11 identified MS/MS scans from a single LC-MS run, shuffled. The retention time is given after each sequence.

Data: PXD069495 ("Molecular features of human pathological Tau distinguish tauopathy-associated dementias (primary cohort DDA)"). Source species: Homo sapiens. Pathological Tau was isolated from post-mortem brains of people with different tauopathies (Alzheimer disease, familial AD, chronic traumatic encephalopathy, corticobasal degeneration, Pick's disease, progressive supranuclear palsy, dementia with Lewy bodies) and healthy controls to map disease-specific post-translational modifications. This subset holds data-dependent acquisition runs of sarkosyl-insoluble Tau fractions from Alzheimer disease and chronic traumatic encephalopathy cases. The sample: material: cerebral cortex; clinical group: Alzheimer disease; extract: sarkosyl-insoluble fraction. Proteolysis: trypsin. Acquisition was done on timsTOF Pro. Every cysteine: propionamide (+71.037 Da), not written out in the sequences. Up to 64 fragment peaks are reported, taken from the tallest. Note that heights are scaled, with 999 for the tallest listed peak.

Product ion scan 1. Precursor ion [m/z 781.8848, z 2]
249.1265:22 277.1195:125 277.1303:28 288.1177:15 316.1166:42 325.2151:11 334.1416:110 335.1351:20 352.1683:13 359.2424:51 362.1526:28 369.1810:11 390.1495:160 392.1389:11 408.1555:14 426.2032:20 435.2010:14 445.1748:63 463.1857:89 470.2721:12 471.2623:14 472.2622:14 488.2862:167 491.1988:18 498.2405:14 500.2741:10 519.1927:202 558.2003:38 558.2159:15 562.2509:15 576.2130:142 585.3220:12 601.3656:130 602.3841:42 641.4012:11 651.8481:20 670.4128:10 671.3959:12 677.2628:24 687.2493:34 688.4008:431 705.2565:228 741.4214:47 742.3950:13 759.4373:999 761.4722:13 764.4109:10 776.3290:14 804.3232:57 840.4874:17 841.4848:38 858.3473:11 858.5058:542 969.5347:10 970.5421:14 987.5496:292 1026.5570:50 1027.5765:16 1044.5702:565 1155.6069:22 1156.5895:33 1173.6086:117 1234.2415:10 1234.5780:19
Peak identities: 359.2424 y(3) +ALR, 488.2862 y(4) +E, 601.3656 y(5) +L, 688.4008 y(6) +S, 759.4373 y(7) +A, 858.5058 y(8) +V, 987.5496 y(9) +E, 1044.5702 y(10) +G, 1173.6086 y(11) +E, 390.1495 b(3) +[Gln->pyro-Glu]-QMF, 519.1927 b(4) +E, 576.2130 b(5) +G, 705.2565 b(6) +E, 804.3232 b(7) +V, 470.2721 y(4)-18, 471.2623 y(4)-17, 741.4214 y(7)-18, 840.4874 y(8)-18, 841.4848 y(8)-17, 969.5347 y(9)-18, 1026.5570 y(10)-18, 1155.6069 y(11)-18, 1156.5895 y(11)-17, 558.2003 b(5)-18, 687.2493 b(6)-18, 362.1526 a(3), 491.1988 a(4), 677.2628 a(6), 776.3290 a(7), 277.1195 internal-FE, 316.1166 internal-EGE, 334.1416 internal-FEG, 463.1857 internal-FEGE
Interpretation: [Gln->pyro-Glu]-QMFEGEVASLEALR
Match confidence: almost certain
RT: 96.0 min

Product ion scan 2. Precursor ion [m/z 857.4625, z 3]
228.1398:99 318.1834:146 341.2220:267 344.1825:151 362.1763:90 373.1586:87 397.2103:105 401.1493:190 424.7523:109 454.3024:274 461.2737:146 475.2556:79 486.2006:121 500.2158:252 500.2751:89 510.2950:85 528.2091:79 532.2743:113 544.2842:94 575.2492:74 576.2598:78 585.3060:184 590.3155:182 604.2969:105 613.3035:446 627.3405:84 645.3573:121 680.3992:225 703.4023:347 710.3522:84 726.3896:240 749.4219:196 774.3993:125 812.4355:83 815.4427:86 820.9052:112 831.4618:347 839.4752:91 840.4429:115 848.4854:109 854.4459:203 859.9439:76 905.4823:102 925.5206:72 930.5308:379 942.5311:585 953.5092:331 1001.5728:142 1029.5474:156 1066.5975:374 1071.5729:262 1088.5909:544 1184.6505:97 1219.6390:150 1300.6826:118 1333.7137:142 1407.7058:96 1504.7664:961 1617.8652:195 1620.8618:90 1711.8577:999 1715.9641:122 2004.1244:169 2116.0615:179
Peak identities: 461.2737 y(4), 590.3155 y(5) +E, 703.4023 y(6) +L, 831.4618 y(7) +Q, 930.5308 y(8) +V, 1001.5728 y(9) +A, 1088.5909 y(10) +S, 1219.6390 y(11) +M, 1407.7058 y(13) +ST, 1504.7664 y(14) +P, 1617.8652 y(15) +L, 341.2220 b(3) +VQI, 454.3024 b(4) +L, 680.3992 b(6) +PE, 854.4459 b(7) +C, 953.5092 b(8) +V, 1066.5975 b(9) +L, 1071.5729 y(10)-17, 1333.7137 b(12)-18, 925.5206 a(8), 401.1493 internal-PEC, 500.2158 internal-PECV, 575.2492 internal-PSTMSA, 613.3035 internal-PECVL, 710.3522 internal-PECVLP
Interpretation: VQILPECVLPSTMSAVQLESLNK
Match confidence: almost certain
RT: 96.2 min

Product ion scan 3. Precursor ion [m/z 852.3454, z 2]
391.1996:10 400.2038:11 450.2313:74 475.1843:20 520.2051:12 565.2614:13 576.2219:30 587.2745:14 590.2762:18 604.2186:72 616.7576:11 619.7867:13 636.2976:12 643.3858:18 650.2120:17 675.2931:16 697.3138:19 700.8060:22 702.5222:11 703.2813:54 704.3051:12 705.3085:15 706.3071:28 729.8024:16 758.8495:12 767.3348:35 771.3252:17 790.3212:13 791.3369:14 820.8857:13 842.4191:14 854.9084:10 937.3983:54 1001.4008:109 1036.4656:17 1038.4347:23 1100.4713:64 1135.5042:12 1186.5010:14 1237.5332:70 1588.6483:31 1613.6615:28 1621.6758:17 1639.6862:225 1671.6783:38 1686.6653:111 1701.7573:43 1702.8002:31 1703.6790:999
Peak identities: 450.2313 y(4), 565.2614 y(5) +D, 636.2976 y(6) +A, 767.3348 y(7) +M, 1001.4008 y(9) +SM[Oxidation], 1100.4713 y(10) +V, 1237.5332 y(11) +H, 700.8060 y(12)^2 +Y, 1588.6483 y(14) +MG, 604.2186 b(5), 703.2813 b(6) +V, 790.3212 b(7) +S, 576.2219 a(5), 675.2931 a(6), 1703.6790 p
Interpretation: DMGYHVSM[Oxidation]MADSTSR
Match confidence: highly likely
RT: 35.5 min

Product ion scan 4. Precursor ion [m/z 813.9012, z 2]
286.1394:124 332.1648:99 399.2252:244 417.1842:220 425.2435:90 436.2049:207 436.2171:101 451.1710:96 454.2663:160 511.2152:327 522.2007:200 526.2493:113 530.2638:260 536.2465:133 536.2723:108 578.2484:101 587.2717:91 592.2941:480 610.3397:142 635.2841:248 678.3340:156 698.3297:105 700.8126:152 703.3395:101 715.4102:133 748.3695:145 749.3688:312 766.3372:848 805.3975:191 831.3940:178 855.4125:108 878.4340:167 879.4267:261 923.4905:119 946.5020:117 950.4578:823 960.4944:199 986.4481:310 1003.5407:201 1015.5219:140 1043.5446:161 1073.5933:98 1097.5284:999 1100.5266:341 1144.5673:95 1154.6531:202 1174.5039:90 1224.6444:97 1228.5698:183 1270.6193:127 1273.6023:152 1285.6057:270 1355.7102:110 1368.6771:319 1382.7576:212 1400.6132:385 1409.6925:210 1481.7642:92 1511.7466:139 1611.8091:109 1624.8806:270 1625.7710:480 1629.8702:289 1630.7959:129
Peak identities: 436.2049 y(4), 592.2941 y(6) +GV, 766.3372 y(7) +C, 879.4267 y(8) +I, 950.4578 y(9) +A, 1097.5284 y(10) +F, 1228.5698 y(11) +M, 1285.6057 y(12) +G, 1400.6132 y(13) +D, 700.8126 y(13)^2, 399.2252 b(4), 530.2638 b(5) +M, 748.3695 b(7) +FA, 805.3975 p-17^2, 286.1394 internal-LDG
Interpretation: ILDGMFAICGVSDSK
Match confidence: almost certain
RT: 79.3 min

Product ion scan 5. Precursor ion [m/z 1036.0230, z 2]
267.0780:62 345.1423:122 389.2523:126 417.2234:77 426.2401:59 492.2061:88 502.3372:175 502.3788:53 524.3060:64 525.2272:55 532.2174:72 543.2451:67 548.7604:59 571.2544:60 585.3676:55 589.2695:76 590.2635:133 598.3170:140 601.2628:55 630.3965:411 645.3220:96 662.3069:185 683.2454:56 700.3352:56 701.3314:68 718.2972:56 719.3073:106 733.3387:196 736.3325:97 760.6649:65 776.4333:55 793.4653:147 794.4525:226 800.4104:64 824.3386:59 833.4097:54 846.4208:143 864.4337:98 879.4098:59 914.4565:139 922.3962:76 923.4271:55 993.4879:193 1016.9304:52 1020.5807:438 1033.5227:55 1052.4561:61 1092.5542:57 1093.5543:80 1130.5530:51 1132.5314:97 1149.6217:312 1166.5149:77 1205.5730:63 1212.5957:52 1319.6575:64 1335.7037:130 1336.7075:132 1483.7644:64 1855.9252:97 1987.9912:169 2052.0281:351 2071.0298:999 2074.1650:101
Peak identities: 389.2523 y(3) +TLR, 502.3372 y(4) +L, 630.3965 y(5) +Q, 793.4653 y(6) +Y, 1020.5807 y(8) +NL, 1149.6217 y(9) +E, 1335.7037 y(10) +W, 589.2695 b(5), 736.3325 b(6) +F, 922.3962 b(7) +W, 776.4333 y(6)-17, 571.2544 b(5)-18, 719.3073 b(6)-17, 2071.0298 p, 345.1423 internal-TQD, 492.2061 internal-TQDF, 1336.7075 y(10) isotope
Interpretation: LMTQDFWENLYQLTLR
Match confidence: almost certain
RT: 101.0 min

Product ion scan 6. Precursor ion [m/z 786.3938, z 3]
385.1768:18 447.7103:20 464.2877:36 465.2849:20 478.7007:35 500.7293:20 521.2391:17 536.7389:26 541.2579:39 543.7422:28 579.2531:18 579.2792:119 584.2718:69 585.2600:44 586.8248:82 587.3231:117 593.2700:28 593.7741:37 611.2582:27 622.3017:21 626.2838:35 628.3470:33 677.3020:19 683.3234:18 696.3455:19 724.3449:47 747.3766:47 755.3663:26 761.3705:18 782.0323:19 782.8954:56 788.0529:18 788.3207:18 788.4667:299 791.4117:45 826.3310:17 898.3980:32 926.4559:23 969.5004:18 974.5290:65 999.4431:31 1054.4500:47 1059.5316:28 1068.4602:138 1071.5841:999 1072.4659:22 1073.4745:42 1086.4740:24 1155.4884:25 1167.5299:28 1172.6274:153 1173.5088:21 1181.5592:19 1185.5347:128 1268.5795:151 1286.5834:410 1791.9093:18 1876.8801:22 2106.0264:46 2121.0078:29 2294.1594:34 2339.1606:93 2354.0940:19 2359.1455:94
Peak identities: 464.2877 y(4), 788.4667 y(7) +PQV, 974.5290 y(9) +GE, 1071.5841 y(10) +P, 1172.6274 y(11) +T, 586.8248 y(11)^2, 611.2582 b(5), 724.3449 b(6) +I, 898.3980 b(7) +C, 999.4431 b(8) +T, 1086.4740 b(9) +S, 543.7422 b(9)^2, 1185.5347 b(10) +V, 593.2700 b(10)^2, 1286.5834 b(11) +T, 1068.4602 b(9)-18, 1167.5299 b(10)-18, 584.2718 b(10)-18^2, 1268.5795 b(11)-18, 683.3234 b(12)-18^2, 1876.8801 b(17)-17, 696.3455 a(6), 587.3231 y(11)^2 isotope, 593.7741 b(10)^2 isotope
Interpretation: IEGCHICTSVTPGEPQVFLGK
Match confidence: almost certain
RT: 63.0 min

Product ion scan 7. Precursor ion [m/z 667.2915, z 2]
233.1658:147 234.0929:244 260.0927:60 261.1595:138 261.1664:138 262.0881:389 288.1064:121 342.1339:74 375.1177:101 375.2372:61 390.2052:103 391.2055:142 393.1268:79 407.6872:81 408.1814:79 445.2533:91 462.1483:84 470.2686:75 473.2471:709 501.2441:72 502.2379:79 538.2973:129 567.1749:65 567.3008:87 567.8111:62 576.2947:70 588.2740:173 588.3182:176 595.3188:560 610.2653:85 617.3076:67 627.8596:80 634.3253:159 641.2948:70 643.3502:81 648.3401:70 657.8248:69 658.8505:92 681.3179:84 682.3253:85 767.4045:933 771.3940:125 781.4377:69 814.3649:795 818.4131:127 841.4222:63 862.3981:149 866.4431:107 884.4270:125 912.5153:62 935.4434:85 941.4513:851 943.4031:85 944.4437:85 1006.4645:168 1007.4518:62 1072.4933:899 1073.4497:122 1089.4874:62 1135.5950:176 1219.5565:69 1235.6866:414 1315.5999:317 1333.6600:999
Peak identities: 375.2372 y(3) +SLR, 538.2973 y(4) +Y, 595.3188 y(5) +G, 767.4045 y(7) +TA, 941.4513 y(8) +C, 1072.4933 y(9) +M, 262.0881 b(2) +SC, 393.1268 b(3) +M, 567.1749 b(4) +C, 648.3401 y(6)-18, 375.1177 b(3)-18, 234.0929 a(2)
Interpretation: SCMCTAGYSLR
Match confidence: almost certain
RT: 36.9 min

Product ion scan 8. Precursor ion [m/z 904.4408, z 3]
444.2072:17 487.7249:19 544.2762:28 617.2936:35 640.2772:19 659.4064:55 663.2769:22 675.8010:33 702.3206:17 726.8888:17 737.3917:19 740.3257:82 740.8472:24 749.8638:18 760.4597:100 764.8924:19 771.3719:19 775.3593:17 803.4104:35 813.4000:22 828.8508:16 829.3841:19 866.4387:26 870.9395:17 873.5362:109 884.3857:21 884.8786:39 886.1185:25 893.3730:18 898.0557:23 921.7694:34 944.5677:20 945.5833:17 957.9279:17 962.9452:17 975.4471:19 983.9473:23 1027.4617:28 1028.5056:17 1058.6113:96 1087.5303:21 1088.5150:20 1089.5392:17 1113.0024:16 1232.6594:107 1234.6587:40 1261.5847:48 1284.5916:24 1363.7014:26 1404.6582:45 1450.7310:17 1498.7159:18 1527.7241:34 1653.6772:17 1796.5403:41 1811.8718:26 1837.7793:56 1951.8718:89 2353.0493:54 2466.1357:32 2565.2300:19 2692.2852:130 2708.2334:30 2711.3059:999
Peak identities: 659.4064 y(6), 760.4597 y(7) +T, 873.5362 y(8) +L, 944.5677 y(9) +A, 1058.6113 y(10) +N, 1232.6594 y(11) +C, 1363.7014 y(12) +M, 1450.7310 y(13) +S, 487.7249 b(9)^2, 1087.5303 b(10) +I, 544.2762 b(10)^2, 1261.5847 b(11) +C, 740.3257 b(13)^2 +SM, 1653.6772 b(14) +C, 884.3857 b(15)^2 +N, 1951.8718 b(17) +AL, 1113.0024 b(20)^2 +TTA, 2353.0493 b(21) +Q, 2466.1357 b(22) +I, 2565.2300 b(23) +V, 2711.3059 p
Interpretation: KKTDDDAEAICSMCNALTTAQIVK
Match confidence: almost certain
RT: 69.8 min

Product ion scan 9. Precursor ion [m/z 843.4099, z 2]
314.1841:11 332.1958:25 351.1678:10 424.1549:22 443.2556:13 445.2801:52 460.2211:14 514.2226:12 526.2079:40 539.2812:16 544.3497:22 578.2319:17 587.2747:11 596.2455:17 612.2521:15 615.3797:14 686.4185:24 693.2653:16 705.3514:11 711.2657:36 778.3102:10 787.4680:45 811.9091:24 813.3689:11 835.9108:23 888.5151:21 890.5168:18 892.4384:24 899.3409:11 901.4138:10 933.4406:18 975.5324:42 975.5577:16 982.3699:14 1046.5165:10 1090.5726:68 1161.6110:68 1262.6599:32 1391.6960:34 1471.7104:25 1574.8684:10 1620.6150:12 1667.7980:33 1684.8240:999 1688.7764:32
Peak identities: 332.1958 y(3) +QGK, 445.2801 y(4) +L, 544.3497 y(5) +V, 615.3797 y(6) +A, 686.4185 y(7) +A, 787.4680 y(8) +T, 888.5151 y(9) +T, 975.5577 y(10) +S, 1090.5726 y(11) +D, 1161.6110 y(12) +A, 1262.6599 y(13) +T, 1391.6960 y(14) +E, 424.1549 b(3) +FM[Oxidation]E, 596.2455 b(5) +TA, 711.2657 b(6) +D, 899.3409 b(8) +ST, 314.1841 y(3)-18, 578.2319 b(5)-18, 693.2653 b(6)-18, 982.3699 b(9)-18
Interpretation: FM[Oxidation]ETADSTTAAVLQGK
Match confidence: almost certain
RT: 47.7 min

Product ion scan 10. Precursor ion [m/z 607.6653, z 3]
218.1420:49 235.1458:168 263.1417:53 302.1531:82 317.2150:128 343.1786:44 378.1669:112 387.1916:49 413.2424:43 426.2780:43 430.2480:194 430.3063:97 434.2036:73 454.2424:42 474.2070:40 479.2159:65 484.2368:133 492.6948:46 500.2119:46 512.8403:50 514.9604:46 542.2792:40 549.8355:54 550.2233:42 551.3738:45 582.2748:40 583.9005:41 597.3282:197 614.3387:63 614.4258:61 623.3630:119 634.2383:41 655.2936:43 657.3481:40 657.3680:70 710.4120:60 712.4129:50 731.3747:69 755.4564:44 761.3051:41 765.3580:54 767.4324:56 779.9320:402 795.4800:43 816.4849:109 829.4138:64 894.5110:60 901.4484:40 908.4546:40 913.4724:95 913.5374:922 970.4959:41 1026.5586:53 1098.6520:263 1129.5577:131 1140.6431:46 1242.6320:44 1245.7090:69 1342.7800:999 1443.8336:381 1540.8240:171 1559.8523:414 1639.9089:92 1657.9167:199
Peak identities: 317.2150 y(3) +LGK, 430.3063 y(4) +I, 614.4258 y(6) +AL, 816.4849 y(8) +SD, 913.5374 y(9) +P, 1098.6520 y(11) +GK, 549.8355 y(11)^2, 1245.7090 y(12) +F, 623.3630 y(12)^2, 1342.7800 y(13) +P, 1443.8336 y(14) +T, 779.9320 y(15)^2 +D, 1657.9167 y(16) +V, 263.1417 b(2) +YV, 378.1669 b(3) +D, 479.2159 b(4) +T, 908.4546 b(8), 712.4129 y(7)-17, 1540.8240 y(15)-18, 1639.9089 y(16)-18, 829.4138 b(16)-17^2, 235.1458 a(2), 302.1531 internal-PFG, 387.1916 internal-SDAL, 413.2424 internal-DALI, 430.2480 internal-PFGK, 597.3282 internal-PSDALI
Interpretation: YVDTPFGKPSDALILGK
Match confidence: almost certain
RT: 69.6 min

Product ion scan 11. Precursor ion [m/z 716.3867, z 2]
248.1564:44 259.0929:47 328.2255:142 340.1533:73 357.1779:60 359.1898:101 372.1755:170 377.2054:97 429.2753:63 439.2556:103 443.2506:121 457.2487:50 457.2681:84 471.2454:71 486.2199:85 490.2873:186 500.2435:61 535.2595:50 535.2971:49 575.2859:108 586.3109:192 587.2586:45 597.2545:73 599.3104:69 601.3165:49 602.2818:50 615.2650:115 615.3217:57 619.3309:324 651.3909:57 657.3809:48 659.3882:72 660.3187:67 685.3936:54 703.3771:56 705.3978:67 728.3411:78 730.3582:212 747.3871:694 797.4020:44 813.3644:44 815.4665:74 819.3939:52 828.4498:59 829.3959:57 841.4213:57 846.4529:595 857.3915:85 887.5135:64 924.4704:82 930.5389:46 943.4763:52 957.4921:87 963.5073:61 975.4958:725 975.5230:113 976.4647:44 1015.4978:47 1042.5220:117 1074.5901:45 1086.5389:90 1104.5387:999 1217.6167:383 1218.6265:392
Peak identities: 248.1564 y(2) +TK, 377.2054 y(3) +E, 490.2873 y(4) +L, 619.3309 y(5) +E, 747.3871 y(6) +Q, 846.4529 y(7) +V, 975.4958 y(8) +E, 1104.5387 y(9) +E, 1217.6167 y(10) +L, 328.2255 b(3) +TLL, 457.2681 b(4) +E, 586.3109 b(5) +E, 359.1898 y(3)-18, 601.3165 y(5)-18, 730.3582 y(6)-17, 828.4498 y(7)-18, 957.4921 y(8)-18, 1086.5389 y(9)-18, 439.2556 b(4)-18, 924.4704 b(8)-18, 259.0929 internal-EE, 357.1779 internal-EVQ, 372.1755 internal-LEE, 471.2454 internal-LEEV, 486.2199 internal-EEVQ, 1218.6265 y(10) isotope
Interpretation: TLLEEVQELETK
Match confidence: almost certain
RT: 75.5 min